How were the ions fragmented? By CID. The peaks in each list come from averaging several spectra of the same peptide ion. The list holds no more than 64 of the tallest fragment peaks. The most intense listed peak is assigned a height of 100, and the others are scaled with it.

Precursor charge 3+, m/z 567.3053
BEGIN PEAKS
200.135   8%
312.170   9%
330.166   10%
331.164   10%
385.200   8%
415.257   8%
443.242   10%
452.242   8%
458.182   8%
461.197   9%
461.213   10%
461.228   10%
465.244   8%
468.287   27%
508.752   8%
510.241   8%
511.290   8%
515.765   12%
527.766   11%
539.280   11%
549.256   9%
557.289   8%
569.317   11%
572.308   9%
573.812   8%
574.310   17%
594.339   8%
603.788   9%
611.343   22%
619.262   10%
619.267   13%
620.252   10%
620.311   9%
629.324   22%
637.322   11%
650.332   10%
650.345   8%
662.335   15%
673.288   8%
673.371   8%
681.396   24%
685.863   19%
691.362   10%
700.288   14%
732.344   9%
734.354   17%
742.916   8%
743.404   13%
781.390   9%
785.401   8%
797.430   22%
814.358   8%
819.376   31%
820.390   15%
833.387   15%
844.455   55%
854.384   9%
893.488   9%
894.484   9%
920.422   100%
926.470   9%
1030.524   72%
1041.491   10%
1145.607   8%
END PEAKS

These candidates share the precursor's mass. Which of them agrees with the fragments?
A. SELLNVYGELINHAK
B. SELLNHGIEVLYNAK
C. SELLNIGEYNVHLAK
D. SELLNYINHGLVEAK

Answer: C

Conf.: very high, 99%
Peaks accounted for: 1030.524 (y9), 844.455 (y7), 468.287 (y4), 681.396 (y6), 629.324 (y11²⁺), 685.863 (y12²⁺), 515.765 (y9²⁺), 539.280 (b5-H2O), 330.166 (b3), 443.242 (b4), 572.308 (y10²⁺), 620.311 (y11-H2O²⁺), 557.289 (b5), 200.135 (y2-H2O), 415.257 (a4)